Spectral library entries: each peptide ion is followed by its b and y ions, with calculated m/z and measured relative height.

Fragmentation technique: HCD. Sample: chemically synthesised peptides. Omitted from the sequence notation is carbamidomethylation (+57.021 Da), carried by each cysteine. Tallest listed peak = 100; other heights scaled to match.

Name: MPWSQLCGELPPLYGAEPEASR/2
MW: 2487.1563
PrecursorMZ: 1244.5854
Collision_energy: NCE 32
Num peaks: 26
175.12 5 y1
229.10 2 b2
262.15 2 y2
333.19 4 y3
415.18 10 b3
502.21 5 b4
559.28 33 y5
630.27 8 b5
643.82 3 y12 2+
688.33 6 y6
743.35 11 b6
759.36 3 y7
816.38 16 y8
903.39 5 b7
960.41 2 b8
979.45 11 y9
1089.45 13 b9
1092.53 3 y10
1189.58 13 y11
1202.53 11 b10
1286.64 100 y12
1399.72 15 y13
1528.76 3 y14
1585.79 12 y15
1745.82 14 y16
1858.90 7 y17

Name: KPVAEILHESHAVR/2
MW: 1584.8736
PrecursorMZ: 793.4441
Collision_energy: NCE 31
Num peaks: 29
175.12 16 y1
226.15 11 b2
274.19 5 y2
325.22 17 b3
345.22 8 y3
396.26 11 b4
418.21 2 y7 2+
482.28 7 y4
525.30 21 b5
569.32 24 y5
595.82 3 y10 2+
631.34 15 y11 2+
638.39 21 b6
656.85 5 b12 2+
680.87 16 y12 2+
698.36 25 y6
729.40 100 y13 2+
751.47 22 b7
835.42 67 y7
888.53 9 b8
948.50 58 y8
1017.57 8 b9
1061.59 31 y9
1104.60 3 b10
1190.63 24 y10
1261.66 44 y11
1360.73 21 y12
1411.77 7 b13
1457.79 13 y13

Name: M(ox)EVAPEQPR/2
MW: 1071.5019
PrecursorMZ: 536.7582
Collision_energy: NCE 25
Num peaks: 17
175.12 1 y1
272.17 8 y2
277.09 52 b2
313.67 7 y5 2+
349.19 3 y6 2+
376.15 69 b3
398.72 1 y7 2+
400.23 4 y3
447.19 30 b4
529.27 3 y4
544.24 1 b5
626.33 100 y5
673.29 1 b6
697.36 94 y6
796.43 50 y7
801.34 3 b7
925.47 5 y8

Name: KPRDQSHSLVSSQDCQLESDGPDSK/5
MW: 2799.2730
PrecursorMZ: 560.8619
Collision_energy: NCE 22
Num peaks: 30
234.14 10 y2
350.52 5 b9 3+
353.16 11 y7 2+
383.54 19 b10 3+
412.55 12 b11 3+
417.68 9 y8 2+
441.57 8 b12 3+
446.22 10 y4
468.74 6 b8 2+
474.22 10 y9 2+
484.25 18 b13 3+
503.25 29 y5
522.59 77 b14 3+
525.28 31 b9 2+
574.81 34 b10 2+
575.94 25 b15 3+
618.26 27 y11 2+
618.62 87 b16 3+
656.32 25 b17 3+
661.84 15 b12 2+
699.33 13 b18 3+
705.30 100 y7
725.87 14 b13 2+
728.34 7 b19 3+
783.39 30 b14 2+
834.35 96 y8
863.40 8 b15 2+
927.43 17 b16 2+
947.43 48 y9
1075.49 6 y10

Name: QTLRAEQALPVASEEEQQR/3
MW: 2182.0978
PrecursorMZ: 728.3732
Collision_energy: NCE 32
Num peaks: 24
175.12 9 y1
303.18 5 y2
350.19 2 b6 2+
414.22 33 b7 2+
431.24 9 y3
449.74 49 b8 2+
506.28 10 b9 2+
538.25 3 y9 2+
554.81 8 b10 2+
560.28 13 y4
570.34 2 b5
586.78 47 y10 2+
689.32 22 y5
699.38 10 b6
818.36 16 y6
827.44 11 b7
898.47 64 b8
905.40 49 y7
920.96 3 y16 2+
976.43 68 y8
1011.56 87 b9
1075.50 15 y9
1172.55 100 y10
1207.68 3 b11

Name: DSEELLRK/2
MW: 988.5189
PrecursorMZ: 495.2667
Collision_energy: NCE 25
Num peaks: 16
147.11 9 y1
203.07 9 b2
303.21 8 y2
329.72 3 y5 2+
332.11 7 b3
394.24 15 y6 2+
416.30 19 y3
422.21 3 b7 2+
437.75 100 y7 2+
461.15 8 b4
529.38 26 y4
574.24 3 b5
658.42 43 y5
687.32 1 b6
787.47 14 y6
843.42 12 b7

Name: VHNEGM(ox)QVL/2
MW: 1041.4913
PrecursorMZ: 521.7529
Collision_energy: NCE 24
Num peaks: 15
132.10 13 y1
231.17 17 y2
237.13 4 b2
342.64 11 b6 2+
359.23 4 y3
406.67 100 b7 2+
456.21 75 b8 2+
480.22 5 b4
506.26 1 y4
537.24 3 b5
563.29 1 y5
684.28 23 b6
806.37 1 y7
812.34 94 b7
911.40 26 b8

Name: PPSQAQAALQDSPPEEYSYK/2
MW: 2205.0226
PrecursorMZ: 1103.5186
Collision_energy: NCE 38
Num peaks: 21
147.11 55 y1
195.11 37 b2
282.14 40 b3
310.18 66 y2
397.21 68 y3
410.20 69 b4
481.24 63 b5
560.27 57 y4
609.30 72 b6
680.34 68 b7
689.31 31 y5
751.37 91 b8
818.36 9 y6
864.46 52 b9
915.41 34 y7
992.52 20 b10
1012.46 100 y8
1099.49 29 y9
1107.54 36 b11
1194.57 22 b12
1214.52 5 y10

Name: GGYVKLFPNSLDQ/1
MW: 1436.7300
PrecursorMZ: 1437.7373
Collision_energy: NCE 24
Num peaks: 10
278.11 6 b3
377.18 11 b4
505.28 8 b5
618.36 26 b6
673.32 91 y6
765.43 100 b7
820.38 48 y7
933.47 18 y8
1061.56 16 y9
1291.67 17 b12

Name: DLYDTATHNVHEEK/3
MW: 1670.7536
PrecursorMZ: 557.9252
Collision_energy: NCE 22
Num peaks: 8
229.12 16 b2
276.16 1 y2
392.18 2 b3
497.24 2 y8 2+
532.76 3 y9 2+
583.28 8 y10 2+
640.80 27 y11 2+
722.33 100 y12 2+

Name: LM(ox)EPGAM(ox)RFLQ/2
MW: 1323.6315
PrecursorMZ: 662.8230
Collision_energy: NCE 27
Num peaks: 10
147.08 100 y1
260.16 18 y2
261.13 98 b2
390.17 78 b3
468.24 29 y8 2+
563.33 7 y4
710.37 10 y5
838.42 12 y7
935.48 81 y8
1064.52 25 y9

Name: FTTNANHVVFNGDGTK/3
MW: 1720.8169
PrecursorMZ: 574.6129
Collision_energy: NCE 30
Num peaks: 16
147.11 21 y1
249.12 39 b2
305.18 32 y3
477.23 7 y5
537.27 5 y10 2+
591.27 14 y6
594.29 5 y11 2+
629.81 6 y12 2+
686.83 23 y13 2+
737.36 100 y14 2+
738.34 83 y7
786.35 5 b7
787.88 49 y15 2+
837.41 67 y8
936.48 18 y9
1073.54 6 y10